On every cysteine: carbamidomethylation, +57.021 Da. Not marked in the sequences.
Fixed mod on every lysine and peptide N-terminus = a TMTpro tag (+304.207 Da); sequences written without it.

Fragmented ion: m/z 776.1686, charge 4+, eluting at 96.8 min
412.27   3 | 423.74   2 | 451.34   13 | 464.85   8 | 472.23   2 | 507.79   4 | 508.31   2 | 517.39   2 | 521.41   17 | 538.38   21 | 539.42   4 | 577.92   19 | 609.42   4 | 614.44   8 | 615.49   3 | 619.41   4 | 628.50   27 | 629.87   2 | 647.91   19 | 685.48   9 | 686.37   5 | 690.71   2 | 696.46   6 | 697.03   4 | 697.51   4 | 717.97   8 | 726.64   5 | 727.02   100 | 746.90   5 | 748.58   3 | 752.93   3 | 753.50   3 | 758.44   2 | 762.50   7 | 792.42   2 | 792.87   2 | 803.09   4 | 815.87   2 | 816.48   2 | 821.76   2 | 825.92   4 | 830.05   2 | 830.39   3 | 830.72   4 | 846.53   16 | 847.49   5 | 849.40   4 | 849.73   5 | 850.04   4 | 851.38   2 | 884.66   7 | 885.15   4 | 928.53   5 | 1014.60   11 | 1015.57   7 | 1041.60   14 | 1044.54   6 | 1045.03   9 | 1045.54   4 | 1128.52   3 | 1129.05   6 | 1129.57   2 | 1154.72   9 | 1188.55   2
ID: LVEEAPAPFLSDAQVEELYSASK (prob. 90%)
Mods: only the fixed ones | Molecular formula: C128[13C]14H223N27[15N]4O45 | Monoisotopic mass: 3100.6465 Da | Mass error: -0.4 ppm | Explained intensity: 29% | Bonds covered: 7 of 22 | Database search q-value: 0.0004 | Protein's organism: Streptomyces formicae | Precursor neutral mass: 3100.645 Da | Stretches of unproven order: L1-V2, E3-A5, P6-A7, P8-Y19
Labelled peaks: 451.34: y1+, 538.38: y2+, 609.42: y3+, 696.46: y4+, 1045.03: y16++, 517.39: b2+, 846.53: b5+, 1014.60: b7+, 521.41: y2-NH3+, 628.50: b3-H2O+, 539.42: y2+ M+1, 847.49: b5+ M+1, 1015.57: b7+ M+1

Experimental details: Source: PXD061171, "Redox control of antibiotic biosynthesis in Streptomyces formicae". The sample is from Streptomyces formicae. Experimental condition: material: whole-cell biomass; medium: SFM agar; time: 5 days growth. Peptides were produced with trypsin as the protease. Instrument: Orbitrap Eclipse, CID. Low-resolution MS/MS; allow 0.5 m/z on fragment masses.